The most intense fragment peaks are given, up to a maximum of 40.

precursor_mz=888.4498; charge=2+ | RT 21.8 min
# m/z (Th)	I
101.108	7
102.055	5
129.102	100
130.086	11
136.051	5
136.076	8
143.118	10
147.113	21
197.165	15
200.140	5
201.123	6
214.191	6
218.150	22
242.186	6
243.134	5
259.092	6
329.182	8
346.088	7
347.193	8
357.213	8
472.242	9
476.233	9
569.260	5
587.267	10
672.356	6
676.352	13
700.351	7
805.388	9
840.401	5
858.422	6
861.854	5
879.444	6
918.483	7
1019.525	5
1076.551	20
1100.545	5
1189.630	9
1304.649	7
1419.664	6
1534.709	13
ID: KIDDDLGTIESLEEAK (prob. 99%)
Modifications: none | Chemical formula: C75H126N18O31 | Theoretical neutral mass: 1774.8836 Da | Precursor mass error: +0.8 ppm | Share of listed intensity explained: 87% | Cleavages seen: 13 of 15 | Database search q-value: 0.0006 | Protein: Myosin-10 (PAL_GLEAN10010236, L5JXR9) | Order taken from the database: K1-I2, S11-L12
Fragment ions:
147.113 → y1
218.150 → y2
347.193 → y3
476.233 → y4
676.352 → y6
805.388 → y7
918.483 → y8
1019.525 → y9
1076.551 → y10
1189.630 → y11
1304.649 → y12
1534.709 → y14
242.186 → b2
357.213 → b3
472.242 → b4
587.267 → b5
700.351 → b6
858.422 → b8
1100.545 → b10
129.102 → y1-H2O
130.086 → y1-NH3
200.140 → y2-H2O
201.123 → y2-NH3
329.182 → y3-H2O
569.260 → b5-H2O
101.108 → a1
214.191 → a2
672.356 → a6
879.444 → precursor-H2O^2
243.134 → IE internal
259.092 → EE internal
346.088 → DDD internal
102.055 → immonium E

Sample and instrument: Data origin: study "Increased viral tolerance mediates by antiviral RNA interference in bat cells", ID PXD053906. The material is from Pteropus alecto. Conditions of this sample: strain: PaKi (bat kidney cell line); material: cell lysate immunoprecipitate; treatment: Sindbis virus (SINV-GFP) infection; dose: MOI 0.5; time: 24 h post infection; extract: J2 anti-dsRNA antibody pull-down. Peptides were generated by digestion with trypsin. These are HCD spectra acquired on Q Exactive HF.